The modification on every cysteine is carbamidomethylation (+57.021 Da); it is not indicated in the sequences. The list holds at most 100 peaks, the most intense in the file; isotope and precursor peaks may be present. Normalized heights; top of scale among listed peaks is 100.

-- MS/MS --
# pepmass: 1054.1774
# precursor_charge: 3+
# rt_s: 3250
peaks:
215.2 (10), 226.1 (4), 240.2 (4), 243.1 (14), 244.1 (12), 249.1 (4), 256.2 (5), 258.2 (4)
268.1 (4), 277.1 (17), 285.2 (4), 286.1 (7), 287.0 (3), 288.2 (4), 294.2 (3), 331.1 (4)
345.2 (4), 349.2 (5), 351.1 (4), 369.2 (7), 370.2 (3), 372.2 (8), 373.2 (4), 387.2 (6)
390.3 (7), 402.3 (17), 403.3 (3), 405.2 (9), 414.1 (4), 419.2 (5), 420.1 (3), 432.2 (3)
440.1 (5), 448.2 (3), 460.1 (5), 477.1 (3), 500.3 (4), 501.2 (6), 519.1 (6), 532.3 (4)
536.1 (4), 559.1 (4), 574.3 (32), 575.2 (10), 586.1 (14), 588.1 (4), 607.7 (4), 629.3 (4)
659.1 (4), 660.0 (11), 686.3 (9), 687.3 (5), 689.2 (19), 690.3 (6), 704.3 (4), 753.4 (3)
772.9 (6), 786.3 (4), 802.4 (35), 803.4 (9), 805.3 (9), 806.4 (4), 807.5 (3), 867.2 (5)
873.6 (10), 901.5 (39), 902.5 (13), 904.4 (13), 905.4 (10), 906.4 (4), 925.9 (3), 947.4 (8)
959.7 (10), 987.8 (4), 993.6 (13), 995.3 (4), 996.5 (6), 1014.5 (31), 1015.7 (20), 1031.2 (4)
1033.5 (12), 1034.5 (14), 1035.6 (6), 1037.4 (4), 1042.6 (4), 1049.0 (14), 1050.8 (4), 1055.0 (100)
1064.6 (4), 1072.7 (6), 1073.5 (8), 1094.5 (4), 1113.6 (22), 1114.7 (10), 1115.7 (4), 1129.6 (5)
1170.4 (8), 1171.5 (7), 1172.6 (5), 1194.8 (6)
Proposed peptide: AITTASNDQDRQDAIQDFHEVCLILMR (0.90)
Modifications: only the fixed ones | Chemical formula: C132H214N40O46S2 | Mass error: +0.8 ppm | Intensity explained: 13% | Bond coverage: 9 of 26 | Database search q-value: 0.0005 | Source protein: SPbeta prophage-derived pesticidal crystal protein-like YokG (yokG, O32000) | Species: Bacillus subtilis
Peak identities:
258.2 a3
268.1 b3-H2O
286.1 b3
387.2 b4
419.2 y3
440.1 b5-H2O
532.3 y4
586.1 y9++
805.3 y6
806.4 y6 13C
904.4 y7
1033.5 y8
1064.6 b19++
1072.7 y17++
1170.4 y9
1171.5 y9 13C

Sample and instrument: Derived from Bacillus subtilis subsp. subtilis NCIB 3610 = ATCC 6051 = DSM 10. Sample details: strain: NCIB 3610; material: pellicle biofilm cells; time: 32 h. Protease for the digest: trypsin. MS/MS fragmentation: HCD. Low-resolution MS/MS; allow 0.5 m/z on fragment masses.